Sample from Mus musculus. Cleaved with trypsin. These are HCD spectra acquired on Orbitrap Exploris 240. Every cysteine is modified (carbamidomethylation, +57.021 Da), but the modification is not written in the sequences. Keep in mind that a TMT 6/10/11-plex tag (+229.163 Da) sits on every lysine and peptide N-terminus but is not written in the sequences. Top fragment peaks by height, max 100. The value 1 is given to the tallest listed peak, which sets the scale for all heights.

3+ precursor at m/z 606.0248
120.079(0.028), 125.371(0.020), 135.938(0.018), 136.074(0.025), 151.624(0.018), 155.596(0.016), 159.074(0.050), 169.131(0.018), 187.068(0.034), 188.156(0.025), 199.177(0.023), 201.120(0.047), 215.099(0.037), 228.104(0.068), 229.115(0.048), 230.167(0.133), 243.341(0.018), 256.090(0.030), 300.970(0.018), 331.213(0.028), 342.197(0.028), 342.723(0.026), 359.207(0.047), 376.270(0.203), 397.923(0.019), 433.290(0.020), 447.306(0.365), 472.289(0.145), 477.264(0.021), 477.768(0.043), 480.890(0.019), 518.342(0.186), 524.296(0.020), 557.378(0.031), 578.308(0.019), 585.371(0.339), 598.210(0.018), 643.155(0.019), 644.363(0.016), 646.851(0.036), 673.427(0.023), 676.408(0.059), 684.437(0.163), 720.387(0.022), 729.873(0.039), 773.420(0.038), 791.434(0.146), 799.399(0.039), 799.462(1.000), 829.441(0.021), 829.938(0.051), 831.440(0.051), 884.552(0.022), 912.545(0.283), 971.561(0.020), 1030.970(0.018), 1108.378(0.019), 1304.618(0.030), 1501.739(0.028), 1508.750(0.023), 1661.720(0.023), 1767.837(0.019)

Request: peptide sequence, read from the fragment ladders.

The precursor at m/z 606.0248 with charge 3+ has a neutral mass of 1815.053 Da.

y-ion series, C-terminus onward, starting at 19.018 (water plus a proton):
y1 376.270: +357.252 = K(+229.16)
y2 447.306: +71.036 = A
y3 518.342: +71.036 = A
y5 676.408: +158.066 = perhaps A + S, or G + T (order unknown)
y6 791.434: +115.026 = D
From the last y ion to the whole peptide (MH+): 1024.63 = unidentified residues

b ions read from the N-terminal end; the starting point is a proton (1.007):
b1 359.207: +358.200 = E with the terminal +229.16
b2 472.289: +113.082 = L/I
b3 585.371: +113.082 = L/I
b4 684.437: +99.066 = V
b5 799.462: +115.025 = D
b6 912.545: +113.083 = L/I

Between the cleavages of b 912.545 and y 791.434, by the precursor mass: 113.09 = L/I

Combined: ELLVDLLD[158.066 Da]AAK. These steps give only the mass of each gap. Read L as L or I.

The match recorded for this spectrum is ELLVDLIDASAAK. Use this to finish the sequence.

Gap 158.066 -> AS (158.069)
Whole peptide: calculated 1815.076 Da, measured 1815.053.

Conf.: 99%
Fragment annotation:
| m/z | ion |
|---|---|
| 159.074 | internal AS |
| 187.068 | internal DA |
| 201.120 | internal DL-CO |
| 215.099 | internal VD |
| 229.115 | internal DL |
| 230.167 | whole tag |
| 331.213 | a1 |
| 342.197 | internal DLI |
| 359.207 | b1 |
| 376.270 | y1 |
| 447.306 | y2 |
| 472.289 | b2 |
| 518.342 | y3 |
| 557.378 | a3 |
| 585.371 | b3 |
| 676.408 | y5 |
| 684.437 | b4 |
| 773.420 | y6-H2O |
| 791.434 | y6 |
| 799.462 | b5 |
| 884.552 | a6 |
| 912.545 | b6 |